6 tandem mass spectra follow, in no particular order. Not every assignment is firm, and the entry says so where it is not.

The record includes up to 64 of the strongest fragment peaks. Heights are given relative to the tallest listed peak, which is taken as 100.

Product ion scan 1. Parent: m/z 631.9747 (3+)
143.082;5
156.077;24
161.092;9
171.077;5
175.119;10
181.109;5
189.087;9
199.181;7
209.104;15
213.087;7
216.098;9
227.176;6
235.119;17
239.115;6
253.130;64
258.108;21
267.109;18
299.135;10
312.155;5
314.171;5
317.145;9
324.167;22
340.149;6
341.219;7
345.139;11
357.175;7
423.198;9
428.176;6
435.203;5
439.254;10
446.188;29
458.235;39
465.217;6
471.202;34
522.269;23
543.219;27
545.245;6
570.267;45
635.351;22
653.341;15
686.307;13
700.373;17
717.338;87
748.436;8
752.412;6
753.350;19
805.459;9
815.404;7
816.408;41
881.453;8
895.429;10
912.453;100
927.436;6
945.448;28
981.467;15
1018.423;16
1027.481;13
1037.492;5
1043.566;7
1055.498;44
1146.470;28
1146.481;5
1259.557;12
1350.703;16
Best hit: HADVVILGASNMNHMER
Match probability: 90%
Chemical formula: C78H128N26O25S2 | Calculated monoisotopic mass: 1892.8985 Da | Mass error: +2.0 ppm | Cleavages seen: 10 of 16 | From protein: NADP-dependent oxidoreductase domain-containing protein (NEMVEDRAFT_v1g166341, A7S4K0)
Fragment matches:
y1 175.119
a2 181.109
b2 209.104
b4 423.198
y3 435.203
b5 522.269
b6 635.351
y5 686.307
b7 748.436
b8 805.459
y8 1018.423
y10 1146.481
y11 1259.557

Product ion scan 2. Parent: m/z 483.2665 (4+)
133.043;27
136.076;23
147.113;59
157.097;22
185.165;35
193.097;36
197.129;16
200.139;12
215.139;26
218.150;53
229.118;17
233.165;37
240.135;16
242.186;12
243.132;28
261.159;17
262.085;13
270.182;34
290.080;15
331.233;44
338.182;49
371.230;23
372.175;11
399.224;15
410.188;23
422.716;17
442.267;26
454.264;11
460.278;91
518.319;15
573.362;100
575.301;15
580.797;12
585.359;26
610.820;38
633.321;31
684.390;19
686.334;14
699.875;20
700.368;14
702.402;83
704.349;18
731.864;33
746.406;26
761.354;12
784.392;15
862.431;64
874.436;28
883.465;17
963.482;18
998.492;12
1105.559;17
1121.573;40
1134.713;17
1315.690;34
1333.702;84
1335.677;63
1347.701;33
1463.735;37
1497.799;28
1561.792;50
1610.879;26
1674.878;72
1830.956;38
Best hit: VGVLVDNKMQM(+15.99)RPWLK
Match probability: 70%
Close rivals: VGVLVDNKM(+15.99)QMRPWLK, 30%
From protein: Vitellogenin (NEMVEDRAFT_v1g205229, A7S177)
Fragment matches for the first candidate:
y1 147.113
b2 157.097
y2-H2O 242.186
y11^2 731.864
b15-H2O^2 883.465
y8 1105.559
y10 1347.701
y12-CH4SO 1497.799
y12 1561.792
y13-CH4SO 1610.879
y13 1674.878
y15 1830.956

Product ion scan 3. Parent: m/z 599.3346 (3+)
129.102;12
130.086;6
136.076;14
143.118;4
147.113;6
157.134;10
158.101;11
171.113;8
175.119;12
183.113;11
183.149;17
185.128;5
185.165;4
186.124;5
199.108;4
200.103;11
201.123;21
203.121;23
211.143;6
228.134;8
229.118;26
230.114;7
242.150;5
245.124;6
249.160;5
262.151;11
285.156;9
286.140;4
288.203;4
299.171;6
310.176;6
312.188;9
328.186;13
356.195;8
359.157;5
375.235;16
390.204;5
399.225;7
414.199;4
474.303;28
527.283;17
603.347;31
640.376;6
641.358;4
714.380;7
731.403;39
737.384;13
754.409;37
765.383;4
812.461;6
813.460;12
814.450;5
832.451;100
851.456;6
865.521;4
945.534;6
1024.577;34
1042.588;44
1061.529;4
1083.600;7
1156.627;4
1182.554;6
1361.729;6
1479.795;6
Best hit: LDVAQLNPLTQEVISR
Match probability: 99%
Chemical formula: C78H134N22O26 | Calculated monoisotopic mass: 1794.9840 Da | Mass error: -1.1 ppm | Cleavages seen: 14 of 15 | From protein: protein-synthesizing GTPase (NEMVEDRAFT_v1g187927, A7SBR9)
Fragment matches:
int. VA-CO 143.118
int. VA 171.113
y1 175.119
int. PL-CO 183.149
int. AQ 200.103
a2 201.123
int. PL 211.143
int. LN 228.134
b2 229.118
int. TQ 230.114
int. QL 242.150
y2-NH3 245.124
y2 262.151
int. DVA 286.140
int. VAQ 299.171
b3-H2O 310.176
b3 328.186
int. QLN 356.195
int. TQE 359.157
y3 375.235
b4 399.225
int. DVAQ 414.199
y4 474.303
b5 527.283
y5 603.347
y6-NH3 714.380
y6 731.403
b7-NH3 737.384
b7 754.409
y7 832.451
b8 851.456
y8 945.534
y9-H2O 1024.577
y9 1042.588
y10 1156.627

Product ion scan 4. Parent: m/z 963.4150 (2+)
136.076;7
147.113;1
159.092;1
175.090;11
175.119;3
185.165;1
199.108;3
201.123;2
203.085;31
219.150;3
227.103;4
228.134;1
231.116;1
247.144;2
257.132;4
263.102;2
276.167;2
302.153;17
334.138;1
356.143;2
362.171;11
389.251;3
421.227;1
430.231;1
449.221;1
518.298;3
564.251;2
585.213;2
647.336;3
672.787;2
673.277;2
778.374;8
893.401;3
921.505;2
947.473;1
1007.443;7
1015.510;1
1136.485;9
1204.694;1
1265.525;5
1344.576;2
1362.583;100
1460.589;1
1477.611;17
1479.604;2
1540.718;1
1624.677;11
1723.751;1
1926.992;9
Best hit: AMVFDPEENDMEELTR
Match probability: 99%
Chemical formula: C80H124N20O31S2 | Calculated monoisotopic mass: 1924.8183 Da | Mass error: -1.5 ppm | Cleavages seen: 14 of 15
Fragment matches:
a2 175.090
y1 175.119
int. PE-CO 199.108
b2 203.085
int. VF-CO 219.150
int. PE 227.103
int. MV 231.116
int. VF 247.144
int. FD 263.102
y2 276.167
b3 302.153
int. PEE 356.143
int. VFD 362.171
y3 389.251
a4 421.227
b4 449.221
y4 518.298
b5 564.251
int. PEEND 585.213
y5 647.336
y11-H2O^2 672.787
y11-NH3^2 673.277
y6 778.374
y7 893.401
y8 1007.443
y9 1136.485
y10 1265.525
y11-H2O 1344.576
y11 1362.583
y12-NH3 1460.589
y12 1477.611
y13 1624.677
y14 1723.751

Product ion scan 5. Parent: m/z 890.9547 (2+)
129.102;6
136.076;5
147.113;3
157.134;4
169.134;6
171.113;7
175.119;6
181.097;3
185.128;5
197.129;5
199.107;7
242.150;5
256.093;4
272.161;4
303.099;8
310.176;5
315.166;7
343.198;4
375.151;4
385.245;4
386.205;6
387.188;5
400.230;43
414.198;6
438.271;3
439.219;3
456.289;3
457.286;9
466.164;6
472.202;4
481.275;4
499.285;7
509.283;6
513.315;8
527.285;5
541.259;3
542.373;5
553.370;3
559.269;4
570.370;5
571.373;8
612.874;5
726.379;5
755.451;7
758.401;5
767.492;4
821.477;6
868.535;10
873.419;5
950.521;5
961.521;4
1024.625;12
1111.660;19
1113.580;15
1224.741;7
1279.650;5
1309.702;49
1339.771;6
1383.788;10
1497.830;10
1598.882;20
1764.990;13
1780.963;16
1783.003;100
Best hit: ASDPTPVYEGVIIEYK
Match probability: 90%
Chemical formula: C82H125N17O27 | Calculated monoisotopic mass: 1779.8931 Da | Mass error: +1.0 ppm | Cleavages seen: 7 of 15 | From protein: Uncharacterized protein (NEMVEDRAFT_v1g199401, A7RMR4)
Fragment matches:
y1-H2O 129.102
immonium Y 136.076
y1 147.113
b3-H2O 256.093
y2 310.176
y3 439.219
b5 472.202
y7 821.477
y8 950.521
y9 1113.580
y11 1309.702

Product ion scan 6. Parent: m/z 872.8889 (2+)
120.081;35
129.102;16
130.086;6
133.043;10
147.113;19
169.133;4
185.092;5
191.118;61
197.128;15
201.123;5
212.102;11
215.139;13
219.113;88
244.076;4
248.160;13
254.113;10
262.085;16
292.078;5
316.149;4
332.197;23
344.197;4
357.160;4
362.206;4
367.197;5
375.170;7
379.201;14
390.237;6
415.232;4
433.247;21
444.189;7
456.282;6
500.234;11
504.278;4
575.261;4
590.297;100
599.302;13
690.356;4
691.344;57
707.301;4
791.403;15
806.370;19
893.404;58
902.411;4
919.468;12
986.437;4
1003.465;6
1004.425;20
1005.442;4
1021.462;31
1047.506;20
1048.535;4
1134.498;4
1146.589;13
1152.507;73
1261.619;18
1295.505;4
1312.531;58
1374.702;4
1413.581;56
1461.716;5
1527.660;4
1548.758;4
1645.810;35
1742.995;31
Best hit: AFLTC(+57.02)MQSDTPNMTK
Match probability: 99%
Chemical formula: C72H117N19O25S3 | Calculated monoisotopic mass: 1743.7630 Da | Mass error: +0.1 ppm | Cleavages seen: 12 of 14 | From protein: Constitutive coactivator of PPAR-gamma-like protein 1 homolog (NEMVEDRAFT_v1g240506, A7RT77)
Fragment matches:
immonium F 120.081
y1-H2O 129.102
y1-NH3 130.086
immonium C(cam) 133.043
y1 147.113
a2 191.118
int. LT-H2O 197.128
int. PN 212.102
int. LT 215.139
b2 219.113
int. TC(+57.02)-H2O 244.076
y2 248.160
int. TC(+57.02) 262.085
int. C(+57.02)M 292.078
b3 332.197
int. FLT-H2O 344.197
int. LTC(+57.02)-H2O 357.160
int. FLT 362.206
int. LTC(+57.02) 375.170
y3 379.201
b4-H2O 415.232
b4 433.247
int. TPNM 444.189
b5-H2O 575.261
y5 590.297
y6 691.344
y7 806.370
y8 893.404
y9 1021.462
y10-H2O 1134.498
y10 1152.507
y11-NH3 1295.505
y11 1312.531
y12 1413.581

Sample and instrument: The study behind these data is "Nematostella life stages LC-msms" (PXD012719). Sample: Nematostella vectensis. Eggs dejellied with cysteine; lysis in 8 M urea/ammonium bicarbonate, DTT/iodoacetamide, trypsin digestion, C18 StageTip desalting; nanoUHPLC 180-min gradient on 50 cm PepMap C18, Q Exactive Plus, data-dependent top-15 HCD. Digestion enzyme: trypsin. Fragment peaks have been charge-reduced to 1+ wherever their charge could be determined.